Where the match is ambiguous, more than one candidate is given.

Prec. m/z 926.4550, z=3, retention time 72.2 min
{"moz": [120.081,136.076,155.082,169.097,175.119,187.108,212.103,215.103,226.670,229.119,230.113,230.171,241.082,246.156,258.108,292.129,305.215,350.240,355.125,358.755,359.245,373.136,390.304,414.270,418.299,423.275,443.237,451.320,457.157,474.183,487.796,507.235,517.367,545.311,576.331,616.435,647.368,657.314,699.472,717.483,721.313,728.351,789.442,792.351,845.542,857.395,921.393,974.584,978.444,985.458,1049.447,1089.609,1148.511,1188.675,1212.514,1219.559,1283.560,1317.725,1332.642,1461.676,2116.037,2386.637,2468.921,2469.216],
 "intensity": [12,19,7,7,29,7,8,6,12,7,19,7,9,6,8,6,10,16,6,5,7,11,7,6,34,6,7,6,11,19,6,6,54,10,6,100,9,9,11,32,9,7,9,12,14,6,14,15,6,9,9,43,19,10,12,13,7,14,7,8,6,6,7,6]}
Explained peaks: 136.08 [Y immonium], 175.12 [y1], 187.11 [DV-CO internal], 212.10 [TQ-H2O internal], 215.10 [DV internal], 229.12 [VE internal], 230.11 [TQ internal], 246.16 [y2], 258.11 [QE internal], 292.13 [YQ internal], 305.22 [intact tag], 355.13 [QED-H2O internal], 373.14 [QED internal], 390.30 [a1], 418.30 [b1], 443.24 [y4-CH4SO], 474.18 [TQED internal], 507.24 [y4], 517.37 [b2], 616.44 [b3], 699.47 [b4-H2O], 717.48 [b4], 721.31 [y18+++], 792.35 [y7-CH4SO], 845.54 [b5], 921.39 [y8-CH4SO], 974.58 [b6], 1049.45 [y9-CH4SO], 1089.61 [b7], 1188.68 [b8], 1212.51 [y10-CH4SO], 1283.56 [y11-CH4SO], 1317.73 [b9]
Best match: [TMTpro]-LVVTQEDVELAYQEAM[Oxidation]MNM[Oxidation]AR 50%; alternatively [TMTpro]-LVVTQEDVELAYQEAMM[Oxidation]NM[Oxidation]AR 45%
The fragments leave the site open.
Protein match: Selenide, water dikinase 1 (SEPHS1, P49903) | Residues: 226-246 | Taxon: Homo sapiens

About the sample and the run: Organism: Homo sapiens. Recorded for this sample: strain: LNCaP; material: nuclear lysate. Digestion: trypsin. MS instrument: Orbitrap Exploris 480 | fragmentation: HCD.